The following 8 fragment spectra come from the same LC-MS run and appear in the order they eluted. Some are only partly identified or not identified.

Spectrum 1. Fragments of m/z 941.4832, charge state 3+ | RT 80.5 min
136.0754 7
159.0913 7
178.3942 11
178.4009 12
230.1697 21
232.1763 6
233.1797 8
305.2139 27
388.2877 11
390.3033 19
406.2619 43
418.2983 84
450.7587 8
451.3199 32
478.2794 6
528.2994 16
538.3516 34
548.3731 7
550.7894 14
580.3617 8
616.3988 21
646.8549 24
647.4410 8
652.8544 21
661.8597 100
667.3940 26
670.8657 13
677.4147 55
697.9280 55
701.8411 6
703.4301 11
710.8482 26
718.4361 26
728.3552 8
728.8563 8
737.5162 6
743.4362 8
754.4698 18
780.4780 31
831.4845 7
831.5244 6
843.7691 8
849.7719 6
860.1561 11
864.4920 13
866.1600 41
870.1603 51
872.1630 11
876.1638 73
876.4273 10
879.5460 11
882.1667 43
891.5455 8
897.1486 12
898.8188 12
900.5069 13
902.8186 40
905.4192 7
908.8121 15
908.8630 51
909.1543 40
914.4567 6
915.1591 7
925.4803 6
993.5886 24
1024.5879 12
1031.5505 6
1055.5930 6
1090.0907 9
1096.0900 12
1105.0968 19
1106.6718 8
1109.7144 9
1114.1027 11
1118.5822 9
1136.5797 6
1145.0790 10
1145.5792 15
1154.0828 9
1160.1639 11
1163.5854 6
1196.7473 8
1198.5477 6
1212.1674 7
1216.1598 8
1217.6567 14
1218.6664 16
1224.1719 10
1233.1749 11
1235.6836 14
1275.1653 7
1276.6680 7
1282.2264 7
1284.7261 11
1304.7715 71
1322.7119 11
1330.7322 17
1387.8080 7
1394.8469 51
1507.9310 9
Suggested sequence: (tmtpro)-LPNNS(ph)SRPST(ph)PTINVLESK(tmtpro)
Estimated probability: 0.45
Not ruled out: (tmtpro)-LPNNSS(ph)RPST(ph)PTINVLESK(tmtpro), 0.35; (tmtpro)-LPNNS(ph)SRPS(ph)TPTINVLESK(tmtpro), 0.10; (tmtpro)-LPNNSS(ph)RPS(ph)TPTINVLESK(tmtpro), 0.05
The site of the modification is ambiguous.
Explained peaks, taking the likeliest candidate: 418.2983 [b1]; 1304.7715 [y9]; 538.3516 [y2]; 451.3199 [y1]; 780.4780 [y4]; 305.2139 [tag ion]; 710.8482 [b10-H3PO4++]; 667.3940 [y3]; 993.5886 [y6]; 390.3033 [a1]; 528.2994 [b7-H3PO4++]; 879.5460 [y5]; 1154.0828 [y18-H3PO4++]; 1106.6718 [y7]; 743.4362 [b4]; 1387.8080 [y10-H3PO4]; 1055.5930 [b7-H3PO4]

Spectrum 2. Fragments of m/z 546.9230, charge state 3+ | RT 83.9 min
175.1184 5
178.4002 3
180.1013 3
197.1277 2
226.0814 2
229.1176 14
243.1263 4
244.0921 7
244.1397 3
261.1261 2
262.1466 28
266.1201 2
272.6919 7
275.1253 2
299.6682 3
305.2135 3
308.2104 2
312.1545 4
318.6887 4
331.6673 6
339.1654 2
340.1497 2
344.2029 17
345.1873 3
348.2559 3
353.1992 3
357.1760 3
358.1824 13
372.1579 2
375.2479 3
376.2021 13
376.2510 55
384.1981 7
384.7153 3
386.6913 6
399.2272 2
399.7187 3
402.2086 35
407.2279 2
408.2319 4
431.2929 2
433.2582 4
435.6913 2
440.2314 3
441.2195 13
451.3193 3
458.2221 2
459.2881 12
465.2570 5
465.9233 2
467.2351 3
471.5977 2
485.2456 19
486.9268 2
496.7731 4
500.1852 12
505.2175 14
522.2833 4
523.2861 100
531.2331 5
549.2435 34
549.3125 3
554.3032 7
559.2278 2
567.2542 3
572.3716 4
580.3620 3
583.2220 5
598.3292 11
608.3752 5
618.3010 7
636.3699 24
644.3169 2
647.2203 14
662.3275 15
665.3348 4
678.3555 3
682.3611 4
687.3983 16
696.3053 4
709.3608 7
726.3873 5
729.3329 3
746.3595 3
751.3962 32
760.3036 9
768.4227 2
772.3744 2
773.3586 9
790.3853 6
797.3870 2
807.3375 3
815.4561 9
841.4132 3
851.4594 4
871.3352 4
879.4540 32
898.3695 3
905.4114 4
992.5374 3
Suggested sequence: (tmtpro)-AM(ox)LDQLM(ox)GTS(ph)R
Estimated probability: 0.85
Not ruled out: (tmtpro)-AM(ox)LDQLM(ox)GT(ph)SR, 0.15
The site of the modification is ambiguous.
Modified residues: a TMTpro tag on the N-terminus, oxidation on M2, oxidation on M7 and phosphorylation on S10 | Theoretical neutral mass: 1637.7479 Da
Explained peaks, taking the likeliest candidate: 523.2861 [b2]; 376.2510 [b1]; 402.2086 [y4-H3PO4]; 549.2435 [y5-H3PO4]; 751.3962 [b4]; 879.4540 [b5]; 636.3699 [b3]; 687.3983 [b4-CH4SO]; 662.3275 [y6-H3PO4]; 647.2203 [y5]; 229.1176 [int. LD]; 459.2881 [b2-CH4SO]; 500.1852 [y4]; 815.4561 [b5-CH4SO]; 760.3036 [y6]; 244.0921 [int. DQ]; 790.3853 [y7-H3PO4]; 331.6673 [y6-H3PO4++]; 608.3752 [a3]; 583.2220 [y5-CH4SO]; 175.1184 [y1]; 572.3716 [b3-CH4SO]; 871.3352 [y7-NH3]; 696.3053 [y6-CH4SO]; 851.4594 [a5]; 905.4114 [y8-H3PO4]; 357.1760 [int. LDQ]; 345.1873 [y3-H3PO4]; 244.1397 [y2-H3PO4]; 305.2135 [tag ion]; 992.5374 [b6]; 348.2559 [a1]; 275.1253 [y5-H3PO4++]; 261.1261 [int. M(ox)L]

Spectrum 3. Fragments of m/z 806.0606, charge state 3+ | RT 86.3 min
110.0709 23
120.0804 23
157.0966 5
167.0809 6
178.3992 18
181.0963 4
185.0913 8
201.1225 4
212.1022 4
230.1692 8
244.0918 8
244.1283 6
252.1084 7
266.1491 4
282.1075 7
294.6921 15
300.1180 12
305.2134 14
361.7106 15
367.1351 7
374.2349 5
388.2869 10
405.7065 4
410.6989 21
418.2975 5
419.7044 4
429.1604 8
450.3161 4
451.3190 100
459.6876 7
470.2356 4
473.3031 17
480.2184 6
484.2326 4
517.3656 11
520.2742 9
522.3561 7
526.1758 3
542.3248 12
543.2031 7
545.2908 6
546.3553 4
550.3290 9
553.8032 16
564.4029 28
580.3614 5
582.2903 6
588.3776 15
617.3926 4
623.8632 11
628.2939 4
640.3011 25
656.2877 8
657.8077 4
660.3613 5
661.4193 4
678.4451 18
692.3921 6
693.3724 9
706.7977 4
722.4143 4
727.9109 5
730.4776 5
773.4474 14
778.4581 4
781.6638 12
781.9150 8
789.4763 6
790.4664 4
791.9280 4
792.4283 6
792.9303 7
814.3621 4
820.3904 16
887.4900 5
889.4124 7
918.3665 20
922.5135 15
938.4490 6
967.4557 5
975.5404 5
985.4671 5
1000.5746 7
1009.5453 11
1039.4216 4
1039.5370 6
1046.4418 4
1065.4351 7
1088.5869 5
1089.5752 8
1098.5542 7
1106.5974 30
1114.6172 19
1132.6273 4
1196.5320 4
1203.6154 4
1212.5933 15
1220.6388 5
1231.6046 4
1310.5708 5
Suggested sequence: (tmtpro)-S(ph)VS(ph)PTFLNPSDENLK(tmtpro)
Estimated probability: 0.99
Modified residues: a TMTpro tag on the N-terminus, phosphorylation on S1, phosphorylation on S3 and a TMTpro tag on K15 | Theoretical neutral mass: 2415.1621 Da | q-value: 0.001
Explained peaks: 451.3190 [y1]; 1106.5974 [y7]; 564.4029 [y2]; 640.3011 [b3-H3PO4]; 120.0804 [Imm-F]; 918.3665 [b5-H2O]; 678.4451 [y3]; 473.3031 [b2-H3PO4]; 553.8032 [y7++]; 922.5135 [y5]; 1212.5933 [b8-H3PO4]; 305.2134 [tag ion]; 300.1180 [int. PSD]; 1009.5453 [y6]; 185.0913 [int. PS]; 244.0918 [int. EN]; 1089.5752 [y7-NH3]; 429.1604 [int. PSDE]; 656.2877 [int. PSDENL]; 1065.4351 [b6-H2O]; 282.1075 [int. PSD-H2O]; 1098.5542 [b7-H3PO4]; 543.2031 [int. PSDEN]; 167.0809 [int. PS-H2O]; 545.2908 [y7-NH3++]; 789.4763 [y4-H2O]; 1088.5869 [y7-H2O]; 1220.6388 [y8]; 157.0966 [int. PS-CO]; 1310.5708 [b8]; 985.4671 [b6-H3PO4]; 661.4193 [y3-NH3]; 212.1022 [int. NP]; 790.4664 [y4-NH3]; 1203.6154 [y8-NH3]; 1196.5320 [b7]

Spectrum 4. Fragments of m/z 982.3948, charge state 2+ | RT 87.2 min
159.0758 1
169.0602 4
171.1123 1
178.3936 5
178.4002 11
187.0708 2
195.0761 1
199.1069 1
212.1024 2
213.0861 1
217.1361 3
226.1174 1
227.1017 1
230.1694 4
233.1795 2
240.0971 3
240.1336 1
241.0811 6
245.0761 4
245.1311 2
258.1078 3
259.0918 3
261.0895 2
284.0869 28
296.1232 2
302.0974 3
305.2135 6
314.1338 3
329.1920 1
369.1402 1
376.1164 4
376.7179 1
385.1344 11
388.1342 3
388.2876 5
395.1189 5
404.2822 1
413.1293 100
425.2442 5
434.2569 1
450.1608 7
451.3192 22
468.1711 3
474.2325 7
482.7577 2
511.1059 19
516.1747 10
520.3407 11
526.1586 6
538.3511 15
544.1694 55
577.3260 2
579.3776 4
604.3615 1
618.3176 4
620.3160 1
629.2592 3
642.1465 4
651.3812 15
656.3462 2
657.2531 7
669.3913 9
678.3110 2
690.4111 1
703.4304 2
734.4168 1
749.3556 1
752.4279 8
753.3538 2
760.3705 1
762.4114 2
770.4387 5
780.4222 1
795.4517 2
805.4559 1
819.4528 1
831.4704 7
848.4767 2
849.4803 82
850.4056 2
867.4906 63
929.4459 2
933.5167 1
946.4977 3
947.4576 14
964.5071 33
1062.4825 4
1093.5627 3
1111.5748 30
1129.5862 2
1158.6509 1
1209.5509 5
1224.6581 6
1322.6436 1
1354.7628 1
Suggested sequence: (ac)-S(ph)GDEMIFDPTMS(ph)K(tmtpro)
Estimated probability: 0.90
Not ruled out: (ac)-S(ph)GDEMIFDPT(ph)MSK(tmtpro), 0.10
The site of the modification is ambiguous.
Modified residues: acetylation on the N-terminus, phosphorylation on S1, phosphorylation on S12 and a TMTpro tag on K13 | Theoretical neutral mass: 1962.7718 Da
Explained peaks, taking the likeliest candidate: 413.1293 [b4-H3PO4]; 849.4803 [y5-H3PO4]; 544.1694 [b5-H3PO4]; 964.5071 [y6-H3PO4]; 1111.5748 [y7-H3PO4]; 284.0869 [b3-H3PO4]; 451.3192 [y1]; 511.1059 [b4]; 651.3812 [y3-H3PO4]; 947.4576 [y5]; 520.3407 [y2-H3PO4]; 752.4279 [y4-H3PO4]; 657.2531 [b6-H3PO4]; 1224.6581 [y8-H3PO4]; 305.2135 [tag ion]; 1209.5509 [y7]; 618.3176 [y2]; 245.0761 [int. DE]; 1062.4825 [y6]; 376.1164 [int. DEM]; 169.0602 [b2-H3PO4]; 642.1465 [b5]; 217.1361 [int. MI-CO]; 314.1338 [int. DPT]; 302.0974 [int. GDE]; 850.4056 [y4]; 261.0895 [int. EM]; 245.1311 [int. MI]; 929.4459 [y5-H2O]; 296.1232 [int. DPT-H2O]; 482.7577 [y6-H3PO4++]; 171.1123 [int. PT-CO]; 1322.6436 [y8]; 213.0861 [int. DP]; 749.3556 [y3]; 199.1069 [int. PT]

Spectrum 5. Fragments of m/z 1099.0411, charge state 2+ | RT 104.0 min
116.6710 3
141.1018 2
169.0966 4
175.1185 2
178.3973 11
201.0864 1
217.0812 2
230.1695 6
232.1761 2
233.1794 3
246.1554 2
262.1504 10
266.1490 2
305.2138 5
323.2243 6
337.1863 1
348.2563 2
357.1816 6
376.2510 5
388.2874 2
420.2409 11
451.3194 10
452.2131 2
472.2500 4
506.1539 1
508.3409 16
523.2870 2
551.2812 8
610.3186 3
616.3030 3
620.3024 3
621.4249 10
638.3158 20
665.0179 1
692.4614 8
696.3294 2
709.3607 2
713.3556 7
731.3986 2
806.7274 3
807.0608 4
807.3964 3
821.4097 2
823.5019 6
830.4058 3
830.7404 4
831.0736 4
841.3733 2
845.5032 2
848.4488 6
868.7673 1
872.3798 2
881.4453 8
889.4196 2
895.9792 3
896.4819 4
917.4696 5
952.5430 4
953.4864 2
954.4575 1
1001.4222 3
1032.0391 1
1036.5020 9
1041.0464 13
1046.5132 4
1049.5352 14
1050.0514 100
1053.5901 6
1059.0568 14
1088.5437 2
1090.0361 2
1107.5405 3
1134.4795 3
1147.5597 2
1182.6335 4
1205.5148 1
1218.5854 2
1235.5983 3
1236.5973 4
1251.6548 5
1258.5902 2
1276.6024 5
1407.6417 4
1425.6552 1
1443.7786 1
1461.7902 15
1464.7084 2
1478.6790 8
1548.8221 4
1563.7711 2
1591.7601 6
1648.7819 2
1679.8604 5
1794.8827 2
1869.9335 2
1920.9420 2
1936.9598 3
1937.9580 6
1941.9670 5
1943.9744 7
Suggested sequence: (tmtpro)-DMSPLS(ph)ETEMALGK(tmtpro)
Estimated probability: 0.99
Modified residues: a TMTpro tag on the N-terminus, phosphorylation on S6 and a TMTpro tag on K14 | Theoretical neutral mass: 2196.0705 Da
Explained peaks: 1050.0514 [precursor-H3PO4++]; 638.3158 [b3]; 508.3409 [y2]; 1461.7902 [y11-H3PO4]; 420.2409 [b1]; 451.3194 [y1]; 621.4249 [y3]; 692.4614 [y4]; 551.2812 [b2]; 1478.6790 [b11-H3PO4]; 1591.7601 [b12-H3PO4]; 823.5019 [y5]; 848.4488 [b5]; 1053.5901 [y7]; 1679.8604 [y13-H3PO4]; 1251.6548 [y9-H3PO4]; 305.2138 [tag ion]; 917.4696 [b6-H3PO4]; 1276.6024 [b9-H3PO4]; 1548.8221 [y12-H3PO4]; 1046.5132 [b7-H3PO4]; 952.5430 [y6]; 1407.6417 [b10-H3PO4]; 1182.6335 [y8]; 610.3186 [a3]; 620.3024 [b3-H2O]; 1090.0361 [precursor-H2O++]; 1648.7819 [b13-H3PO4]; 889.4196 [y13++]; 731.3986 [y11-H3PO4++]; 1147.5597 [b8-H3PO4]; 523.2870 [a2]

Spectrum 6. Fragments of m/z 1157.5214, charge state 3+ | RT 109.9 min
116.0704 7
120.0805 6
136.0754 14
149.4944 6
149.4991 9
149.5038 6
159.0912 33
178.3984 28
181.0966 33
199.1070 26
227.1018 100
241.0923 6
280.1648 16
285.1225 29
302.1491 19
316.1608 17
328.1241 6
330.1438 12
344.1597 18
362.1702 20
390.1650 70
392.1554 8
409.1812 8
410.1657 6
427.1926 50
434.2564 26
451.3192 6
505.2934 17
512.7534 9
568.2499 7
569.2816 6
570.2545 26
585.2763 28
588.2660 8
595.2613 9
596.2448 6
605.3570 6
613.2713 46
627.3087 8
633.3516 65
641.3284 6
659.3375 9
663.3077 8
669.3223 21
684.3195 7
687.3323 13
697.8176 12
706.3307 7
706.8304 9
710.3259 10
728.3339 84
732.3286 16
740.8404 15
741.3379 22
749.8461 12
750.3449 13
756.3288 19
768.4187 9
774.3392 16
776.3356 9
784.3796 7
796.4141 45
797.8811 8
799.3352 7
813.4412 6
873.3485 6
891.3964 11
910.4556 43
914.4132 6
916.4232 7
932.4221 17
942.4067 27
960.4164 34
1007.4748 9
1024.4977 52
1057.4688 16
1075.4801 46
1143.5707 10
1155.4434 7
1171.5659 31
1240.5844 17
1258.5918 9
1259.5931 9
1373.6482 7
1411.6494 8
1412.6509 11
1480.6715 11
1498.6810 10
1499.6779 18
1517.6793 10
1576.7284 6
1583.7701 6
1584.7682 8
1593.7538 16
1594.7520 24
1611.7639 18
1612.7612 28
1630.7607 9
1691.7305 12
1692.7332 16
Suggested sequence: (tmtpro)-EAQYNNFSGNS(ph)LPEYPTVPSYPGSGQWP
Estimated probability: 0.55
Not ruled out: (tmtpro)-EAQYNNFS(ph)GNSLPEYPTVPSYPGSGQWP, 0.40
The site of the modification is ambiguous.
Explained peaks, taking the likeliest candidate: 227.1018 [int. PE]; 728.3339 [y7]; 390.1650 [int. PEY]; 633.3516 [b3]; 1024.4977 [b6]; 427.1926 [int. PGSGQ]; 613.2713 [y6-H2O]; 1075.4801 [y10]; 796.4141 [b4]; 910.4556 [b5]; 960.4164 [y9-H2O]; 159.0912 [Imm-W]; 181.0966 [int. PT-H2O]; 1171.5659 [b7]; 1612.7612 [b12-H3PO4 isotope]; 199.1070 [int. PT]; 434.2564 [b1]; 362.1702 [int. YPT]; 302.1491 [y2]; 344.1597 [int. YPT-H2O]; 1611.7639 [b12-H3PO4]; 1499.6779 [b11-H3PO4 isotope]; 1240.5844 [b8-H2O]; 505.2934 [b2]; 1057.4688 [y10-H2O]; 1692.7332 [b12-H2O isotope]; 136.0754 [Imm-Y]; 687.3323 [int. PEYPTV]; 1691.7305 [b12-H2O]; 1412.6509 [b10-H2O isotope]; 891.3964 [y8]; 710.3259 [y7-H2O]; 1143.5707 [a7]; 1498.6810 [b11-H3PO4]; 768.4187 [a4]; 1259.5931 [b8 isotope]; 1007.4748 [b6-NH3]; 1258.5918 [b8]; 1411.6494 [b10-H2O]; 588.2660 [int. PEYPT]; 392.1554 [int. YNN]; 116.0704 [y1]; 120.0805 [Imm-F]; 605.3570 [a3]

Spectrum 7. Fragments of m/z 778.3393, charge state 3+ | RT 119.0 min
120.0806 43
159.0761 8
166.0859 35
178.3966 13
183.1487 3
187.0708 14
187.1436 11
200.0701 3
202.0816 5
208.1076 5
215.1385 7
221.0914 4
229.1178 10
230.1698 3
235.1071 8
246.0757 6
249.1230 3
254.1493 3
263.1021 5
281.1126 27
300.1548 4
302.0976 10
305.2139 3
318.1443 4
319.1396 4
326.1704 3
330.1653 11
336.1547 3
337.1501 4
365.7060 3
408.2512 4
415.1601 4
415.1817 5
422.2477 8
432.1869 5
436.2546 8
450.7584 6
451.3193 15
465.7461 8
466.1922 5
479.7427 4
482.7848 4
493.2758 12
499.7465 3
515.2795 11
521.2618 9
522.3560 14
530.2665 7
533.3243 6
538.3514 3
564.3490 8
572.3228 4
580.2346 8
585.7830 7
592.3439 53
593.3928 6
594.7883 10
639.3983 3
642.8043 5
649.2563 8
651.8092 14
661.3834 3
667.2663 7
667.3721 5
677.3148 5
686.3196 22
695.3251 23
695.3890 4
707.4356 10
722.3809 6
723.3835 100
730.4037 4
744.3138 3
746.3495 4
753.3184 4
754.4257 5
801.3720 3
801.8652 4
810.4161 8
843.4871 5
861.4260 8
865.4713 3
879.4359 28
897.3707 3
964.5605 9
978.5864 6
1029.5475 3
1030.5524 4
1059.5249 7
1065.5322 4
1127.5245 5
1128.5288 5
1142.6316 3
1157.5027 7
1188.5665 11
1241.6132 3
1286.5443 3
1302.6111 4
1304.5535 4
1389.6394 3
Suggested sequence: (tmtpro)-MGVMSS(ph)PTENSFTLDADF
Estimated probability: 0.98
Modified residues: a TMTpro tag on the N-terminus and phosphorylation on S6 | Theoretical neutral mass: 2331.9965 Da | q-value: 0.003
Explained peaks: 723.3835 [b4]; 592.3439 [b3]; 120.0806 [Imm-F]; 166.0859 [y1]; 879.4359 [b6-H3PO4]; 281.1126 [y2]; 493.2758 [b2]; 330.1653 [int. TLD]; 302.0976 [int. DAD]; 564.3490 [a3]; 810.4161 [b5]; 436.2546 [b1]; 1157.5027 [b8-H2O]; 263.1021 [y2-H2O]; 415.1817 [int. LDAD]; 300.1548 [int. LDA]; 1304.5535 [b9]; 318.1443 [int. SFT-H2O]; 695.3890 [a4]; 336.1547 [int. SFT]; 1286.5443 [b9-H2O]; 305.2139 [tag ion]

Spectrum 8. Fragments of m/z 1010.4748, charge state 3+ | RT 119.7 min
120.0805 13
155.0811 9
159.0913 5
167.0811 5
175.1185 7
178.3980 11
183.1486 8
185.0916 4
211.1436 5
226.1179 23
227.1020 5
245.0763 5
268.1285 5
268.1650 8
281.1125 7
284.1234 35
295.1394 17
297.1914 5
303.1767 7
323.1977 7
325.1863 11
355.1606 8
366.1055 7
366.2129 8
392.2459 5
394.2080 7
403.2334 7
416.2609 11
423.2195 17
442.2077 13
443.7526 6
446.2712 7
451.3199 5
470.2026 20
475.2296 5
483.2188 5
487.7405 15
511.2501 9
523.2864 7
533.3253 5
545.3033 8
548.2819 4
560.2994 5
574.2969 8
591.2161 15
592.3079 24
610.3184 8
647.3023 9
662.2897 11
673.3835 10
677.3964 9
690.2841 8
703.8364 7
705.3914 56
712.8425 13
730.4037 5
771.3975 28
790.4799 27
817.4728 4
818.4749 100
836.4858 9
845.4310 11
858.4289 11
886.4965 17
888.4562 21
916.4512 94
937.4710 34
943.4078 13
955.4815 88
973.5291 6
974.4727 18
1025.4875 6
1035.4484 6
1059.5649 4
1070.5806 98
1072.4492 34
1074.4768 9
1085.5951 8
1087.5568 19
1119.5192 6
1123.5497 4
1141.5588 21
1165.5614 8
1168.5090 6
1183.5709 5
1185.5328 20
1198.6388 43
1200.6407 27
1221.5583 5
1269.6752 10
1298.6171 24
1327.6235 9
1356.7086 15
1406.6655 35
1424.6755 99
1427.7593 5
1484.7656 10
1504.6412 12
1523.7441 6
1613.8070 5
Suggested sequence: (tmtpro)-SMS(ph)LIPTS(ph)PQVPGEWPSPEELGAR
Estimated probability: 0.90
Not ruled out: (tmtpro)-SMS(ph)LIPT(ph)SPQVPGEWPSPEELGAR, 0.05
The site of the modification is ambiguous.
Modified residues: a TMTpro tag on the N-terminus, phosphorylation on S3 and phosphorylation on S8 | Theoretical neutral mass: 3028.3979 Da
Explained peaks, taking the likeliest candidate: 818.4749 [b5-H3PO4]; 1424.6755 [y13]; 916.4512 [b5]; 955.4815 [y9]; 705.3914 [b4-H3PO4]; 284.1234 [int. PGE]; 1406.6655 [y13-H2O]; 937.4710 [y9-H2O]; 771.3975 [y7]; 592.3079 [b3-H3PO4]; 226.1179 [int. PQ]; 888.4562 [a5]; 1141.5588 [y10]; 470.2026 [int. PGEW]; 591.2161 [int. PTS(ph)PQ]; 712.8425 [y13++]; 325.1863 [int. PQV]; 416.2609 [y4]; 858.4289 [y8]; 662.2897 [a3]; 1327.6235 [y12]; 155.0811 [int. PG]; 690.2841 [b3]; 545.3033 [y5]; 183.1486 [int. IP-CO]; 366.1055 [int. PTS(ph)]; 703.8364 [y13-H2O++]; 303.1767 [y3]; 523.2864 [b2]; 175.1185 [y1]; 1523.7441 [y14]; 1183.5709 [b8-H3PO4]; 159.0913 [Imm-W]; 167.0811 [int. PS-H2O]; 227.1020 [int. PE]; 211.1436 [int. IP]; 392.2459 [b1]; 1123.5497 [y10-H2O]; 185.0916 [int. PS]

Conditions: Sample organism: Homo sapiens. Conditions of this sample: extract: phosphopeptide enrichment (Fe-NTA). Digested with trypsin. Instrument = Orbitrap Fusion Lumos; fragmentation = HCD.